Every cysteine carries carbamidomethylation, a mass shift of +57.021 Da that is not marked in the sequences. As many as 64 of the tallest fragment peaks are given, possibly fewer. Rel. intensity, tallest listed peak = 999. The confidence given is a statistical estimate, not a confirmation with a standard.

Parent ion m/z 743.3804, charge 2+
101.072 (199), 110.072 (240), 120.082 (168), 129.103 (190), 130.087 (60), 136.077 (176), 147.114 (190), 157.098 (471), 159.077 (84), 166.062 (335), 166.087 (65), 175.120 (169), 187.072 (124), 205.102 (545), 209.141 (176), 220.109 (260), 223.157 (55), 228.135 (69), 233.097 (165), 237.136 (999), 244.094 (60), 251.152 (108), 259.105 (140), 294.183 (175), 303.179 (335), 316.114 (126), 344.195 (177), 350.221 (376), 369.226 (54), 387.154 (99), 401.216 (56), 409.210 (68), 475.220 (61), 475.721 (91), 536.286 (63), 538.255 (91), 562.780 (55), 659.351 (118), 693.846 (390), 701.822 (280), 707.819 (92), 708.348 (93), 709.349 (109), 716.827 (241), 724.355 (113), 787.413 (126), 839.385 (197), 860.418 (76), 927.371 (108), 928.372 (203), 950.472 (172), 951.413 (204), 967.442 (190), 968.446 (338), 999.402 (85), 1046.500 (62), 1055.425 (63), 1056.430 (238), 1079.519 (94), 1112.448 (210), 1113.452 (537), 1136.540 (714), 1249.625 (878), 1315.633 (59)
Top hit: VHLGEYQAAVDGAR (confidence 0.99)
Modifications: none
Calculated monoisotopic mass: 1484.7372 Da
Mass error: +6.1 ppm
Share of listed intensity explained: 41%
Bond coverage: 9 of 13
From protein: Clathrin heavy chain 1 (CLTC, Q00610)
Species: Homo sapiens
Observed mass: 1484.746 Da
Stretches of unproven order: A8-D11, G12-A13
Fragment matches: [(175.12, "y1"), (303.18, "y3"), (659.35, "y7"), (787.41, "y8"), (950.47, "y9"), (1079.52, "y10"), (1136.54, "y11"), (1249.63, "y12"), (693.85, "y13(2+)"), (237.14, "b2"), (350.22, "b3"), (536.29, "b5"), (209.14, "a2"), (244.09, "int DGA"), (101.07, "Q immonium"), (110.07, "H immonium"), (136.08, "Y immonium")]

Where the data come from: The sample is from Homo sapiens. Experimental condition: material: saliva; clinical group: healthy; fraction: 2. Frag. method: HCD.